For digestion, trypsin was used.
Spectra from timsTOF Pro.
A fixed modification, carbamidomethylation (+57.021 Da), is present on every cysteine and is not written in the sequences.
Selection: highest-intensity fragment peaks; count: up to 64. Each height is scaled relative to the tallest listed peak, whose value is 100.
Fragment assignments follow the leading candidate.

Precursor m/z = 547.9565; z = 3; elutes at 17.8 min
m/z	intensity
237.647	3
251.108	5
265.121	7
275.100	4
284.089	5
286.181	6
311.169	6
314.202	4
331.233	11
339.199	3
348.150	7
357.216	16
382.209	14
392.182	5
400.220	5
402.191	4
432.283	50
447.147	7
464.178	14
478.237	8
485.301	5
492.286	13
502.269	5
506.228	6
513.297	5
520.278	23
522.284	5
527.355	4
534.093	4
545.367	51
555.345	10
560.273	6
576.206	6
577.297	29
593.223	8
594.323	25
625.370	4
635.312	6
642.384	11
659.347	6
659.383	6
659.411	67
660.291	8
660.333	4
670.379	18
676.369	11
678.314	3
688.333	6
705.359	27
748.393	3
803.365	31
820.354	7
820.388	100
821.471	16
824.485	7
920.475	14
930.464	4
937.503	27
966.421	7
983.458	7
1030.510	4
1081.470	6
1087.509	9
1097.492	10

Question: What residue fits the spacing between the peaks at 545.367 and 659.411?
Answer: gap=114.044; residue=asparagine (N); residue mass=114.043

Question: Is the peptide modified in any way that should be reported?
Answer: None to report.

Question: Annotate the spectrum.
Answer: 331.233: y3 | 432.283: y4 | 545.367: y5 | 659.411: y6 | 937.503: y8 | 357.216: b3 | 520.278: b4 | 577.297: b5 | 705.359: b6 | 820.388: b7 | 983.458: b8 | 1097.492: b9 | 527.355: y5-H2O | 642.384: y6-NH3 | 920.475: y8-NH3 | 339.199: b3-H2O | 502.269: b4-H2O | 560.273: b5-NH3 | 688.333: b6-NH3 | 803.365: b7-NH3 | 966.421: b8-NH3 | 492.286: a4 | 392.182: int. VEY | 400.220: int. NITA | 464.178: int. YGQD | 506.228: int. DYNI

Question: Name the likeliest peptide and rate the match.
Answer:
1) KVEYGQDYNITAIK: 99%

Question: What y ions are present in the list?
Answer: y3, y4, y5, y6 and y8.